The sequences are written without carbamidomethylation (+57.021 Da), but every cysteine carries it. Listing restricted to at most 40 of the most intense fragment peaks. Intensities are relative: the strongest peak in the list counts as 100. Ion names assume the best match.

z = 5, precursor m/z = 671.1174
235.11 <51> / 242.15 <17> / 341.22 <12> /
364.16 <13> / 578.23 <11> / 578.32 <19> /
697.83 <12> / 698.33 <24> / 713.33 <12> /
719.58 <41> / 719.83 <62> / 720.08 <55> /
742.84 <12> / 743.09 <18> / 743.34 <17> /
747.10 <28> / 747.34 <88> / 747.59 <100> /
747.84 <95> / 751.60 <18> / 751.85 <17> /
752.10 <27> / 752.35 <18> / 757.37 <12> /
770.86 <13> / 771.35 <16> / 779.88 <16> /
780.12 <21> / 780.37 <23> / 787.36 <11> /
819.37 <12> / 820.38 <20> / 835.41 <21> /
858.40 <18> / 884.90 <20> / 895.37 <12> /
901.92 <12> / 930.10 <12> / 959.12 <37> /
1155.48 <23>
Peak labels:
m/z 364.16: y3+ +CGK
m/z 895.37: y7+
m/z 1155.48: y9+ +PY
m/z 698.33: y17+++
m/z 820.38: y20+++ +TQH
m/z 930.10: y23+++ +SEL
m/z 959.12: y24+++ +S
m/z 235.11: b2+ +SF
Match: SFIQSSELTQHQRTHTGEKPYECLECGK via the M+1 peak, probable
Modifications: only the fixed ones; Molecular formula: C141H220N42O49S2; Intensity explained: 18%; Backbone bonds with an ion: 8 of 27

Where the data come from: Taxonomy: Homo sapiens. Conditions of this sample: strain: U2OS; treatment: untreated; time: 0 h; extract: His10-SUMO-2 conjugate purification (denaturing). Digest: trypsin. Fragmentation method: HCD.